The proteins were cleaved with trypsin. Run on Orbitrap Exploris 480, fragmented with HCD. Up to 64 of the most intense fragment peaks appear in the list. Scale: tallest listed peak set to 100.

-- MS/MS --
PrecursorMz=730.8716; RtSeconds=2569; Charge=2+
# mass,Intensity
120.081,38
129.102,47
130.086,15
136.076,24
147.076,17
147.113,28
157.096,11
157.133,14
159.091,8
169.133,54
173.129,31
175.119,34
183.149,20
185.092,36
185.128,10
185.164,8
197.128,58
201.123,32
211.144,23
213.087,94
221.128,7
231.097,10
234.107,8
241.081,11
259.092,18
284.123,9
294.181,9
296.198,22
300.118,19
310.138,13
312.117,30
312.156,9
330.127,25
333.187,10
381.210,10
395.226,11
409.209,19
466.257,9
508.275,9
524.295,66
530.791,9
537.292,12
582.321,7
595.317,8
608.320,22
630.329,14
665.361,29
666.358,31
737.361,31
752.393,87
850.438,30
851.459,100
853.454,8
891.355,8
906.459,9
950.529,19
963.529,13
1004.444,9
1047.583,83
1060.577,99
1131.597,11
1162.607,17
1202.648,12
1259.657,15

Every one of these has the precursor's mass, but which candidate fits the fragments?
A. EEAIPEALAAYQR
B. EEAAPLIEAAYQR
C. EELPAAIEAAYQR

Answer: B

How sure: firm, 99%
Ion assignments:
ion	m/z
y9	1060.577
y1	175.119
y6	737.361
y12^2	666.358
y7	850.438
b3-18	312.117
b3	330.127
immonium Y	136.076
y5	608.320
b2	259.092
y8	963.529
y11	1202.648
b2-18	241.081
y10	1131.597
a2	231.097
y9^2	530.791
b9-18	906.459